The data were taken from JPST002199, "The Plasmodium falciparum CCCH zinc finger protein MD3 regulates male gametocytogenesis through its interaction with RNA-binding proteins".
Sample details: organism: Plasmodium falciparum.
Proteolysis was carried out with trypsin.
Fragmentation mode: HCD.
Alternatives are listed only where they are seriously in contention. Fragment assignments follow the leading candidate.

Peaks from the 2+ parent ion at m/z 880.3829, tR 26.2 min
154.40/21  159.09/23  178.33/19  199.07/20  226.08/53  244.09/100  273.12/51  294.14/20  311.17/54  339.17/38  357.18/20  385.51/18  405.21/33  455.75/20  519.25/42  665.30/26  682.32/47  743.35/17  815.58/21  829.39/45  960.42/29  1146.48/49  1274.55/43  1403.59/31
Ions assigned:
405.21,y4
519.25,y5 +N
682.32,y6 +Y
829.39,y7 +F
960.42,y8 +M
1146.48,y10 +GE
1274.55,y11 +Q
1403.59,y12 +E
244.09,b2 +EN
357.18,b3 +I
226.08,b2-H2O
339.17,b3-H2O
Best match: ENIEQGEMFYNGNSK, probability 0.99
PTMs: none | Molecular formula: C74H110N20O28S | Precursor mass error: -0.4 ppm | Cleavages seen: 9 of 14 | Neutral mass: 1758.751 Da | Order not fixed by the main ion series: E1-N2, G6-E7, G12-K15